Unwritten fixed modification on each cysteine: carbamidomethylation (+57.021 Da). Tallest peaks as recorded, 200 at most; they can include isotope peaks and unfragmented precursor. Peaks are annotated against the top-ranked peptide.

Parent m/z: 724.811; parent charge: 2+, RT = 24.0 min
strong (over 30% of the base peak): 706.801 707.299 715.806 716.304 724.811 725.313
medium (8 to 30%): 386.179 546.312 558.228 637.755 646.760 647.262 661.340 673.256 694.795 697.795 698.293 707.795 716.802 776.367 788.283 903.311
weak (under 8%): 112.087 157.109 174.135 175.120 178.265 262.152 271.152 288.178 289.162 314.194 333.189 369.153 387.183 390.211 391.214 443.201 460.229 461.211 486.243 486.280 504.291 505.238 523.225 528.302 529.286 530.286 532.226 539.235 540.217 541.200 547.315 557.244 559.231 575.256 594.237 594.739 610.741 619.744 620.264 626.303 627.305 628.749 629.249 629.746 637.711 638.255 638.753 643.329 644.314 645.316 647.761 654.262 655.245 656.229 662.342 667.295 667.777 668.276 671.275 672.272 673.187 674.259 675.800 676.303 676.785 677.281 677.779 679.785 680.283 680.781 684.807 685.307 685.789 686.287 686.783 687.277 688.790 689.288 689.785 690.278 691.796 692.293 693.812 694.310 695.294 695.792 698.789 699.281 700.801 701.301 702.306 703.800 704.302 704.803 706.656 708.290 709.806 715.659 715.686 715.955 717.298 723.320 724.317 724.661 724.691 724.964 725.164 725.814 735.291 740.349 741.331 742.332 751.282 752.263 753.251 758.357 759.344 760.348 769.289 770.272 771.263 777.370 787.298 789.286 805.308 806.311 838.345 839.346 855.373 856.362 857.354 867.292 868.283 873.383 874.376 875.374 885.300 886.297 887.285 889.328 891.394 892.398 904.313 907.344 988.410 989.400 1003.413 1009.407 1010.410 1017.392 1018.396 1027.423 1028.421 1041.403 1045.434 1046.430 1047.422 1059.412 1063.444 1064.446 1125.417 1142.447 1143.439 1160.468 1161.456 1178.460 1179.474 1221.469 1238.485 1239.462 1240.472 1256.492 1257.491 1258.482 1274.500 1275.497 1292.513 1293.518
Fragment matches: 724.811 [precursor 2+], 715.806 [precursor-H2O 2+], 716.304 [precursor-H2O 2+ 13C], 725.313 [precursor 2+ 13C], 716.802 [precursor-H2O 2+ 13C2], 646.760 [y12 2+], 386.179 [b3], 558.228 [b5], 788.283 [b7], 546.312 [y5], 673.256 [b6], 903.311 [b8], 661.340 [y6], 637.755 [b12 2+], 647.262 [y12 2+ 13C], 776.367 [y7], 725.814 [precursor 2+ 13C2], 891.394 [y8], 1063.444 [y10], 638.255 [b12 2+ 13C], 390.211 [y4], 628.749 [b12-H2O 2+], 873.383 [y8-H2O], 904.313 [b8 13C], 885.300 [b8-H2O], 1045.434 [y10-H2O], 770.272 [b7-H2O], 789.286 [b7 13C], 758.357 [y7-H2O], 547.315 [y5 13C], 157.109 [y1-H2O], 674.259 [b6 13C], 662.342 [y6 13C], 644.314 [y6-NH3], 559.231 [b5 13C], 777.370 [y7 13C], 643.329 [y6-H2O], 759.344 [y7-NH3], 892.398 [y8 13C], 175.120 [y1], 271.152 [b2], 717.298 [precursor-H2O 2+ 13C3], 655.245 [b6-H2O], 629.249 [b12-H2O 2+ 13C], 1046.430 [y10-H2O 13C], 1064.446 [y10 13C], 387.183 [b3 13C], 529.286 [y5-NH3], 886.297 [b8-H2O 13C], 1274.500 [b12], 540.217 [b5-H2O], 1256.492 [b12-H2O], 1292.513 [y12], 771.263 [b7-NH3], 532.226 [y10 2+], 647.761 [y12 2+ 13C2], 1257.491 [b12-H2O 13C], 528.302 [y5-H2O], 1275.497 [b12 13C], 638.753 [b12 2+ 13C2], 541.200 [b5-NH3], 645.316 [y6-NH3 13C], 629.746 [b12-H2O 2+ 13C2], 1160.468 [y11-H2O], 1059.412 [b9], 391.214 [y4 13C], 443.201 [b4], 369.153 [b3-NH3], 1293.518 [y12 13C], 656.229 [b6-NH3], 1178.460 [y11], 112.087 [immonium R-NH3], 989.400 [y9-NH3], 262.152 [y2], 760.348 [y7-NH3 13C], 594.237 [b11 2+], 594.739 [b11 2+ 13C], 333.189 [y3], 1041.403 [b9-H2O], 988.410 [y9-H2O], 523.225 [y10-H2O 2+], 530.286 [y5-NH3 13C]
Putative IDs:
1. RNDGDDDDRGASR [confident]
PTMs: none
Intensity explained: 67%
Bond coverage: 12 of 12
Taxon: Rhizobium etli
Order taken from the database: none

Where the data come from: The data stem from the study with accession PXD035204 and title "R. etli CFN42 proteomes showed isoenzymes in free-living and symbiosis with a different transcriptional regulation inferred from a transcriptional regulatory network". Sample origin: Rhizobium etli CFN 42. Sample conditions: strain: CFN42; material: free-living cells; setting: free-living culture; time: 6 h growth; medium: minimal medium with ammonium chloride and succinate. The proteins underwent trypsin digestion. Mass spectrometer: LTQ. Fragmentation method: HCD.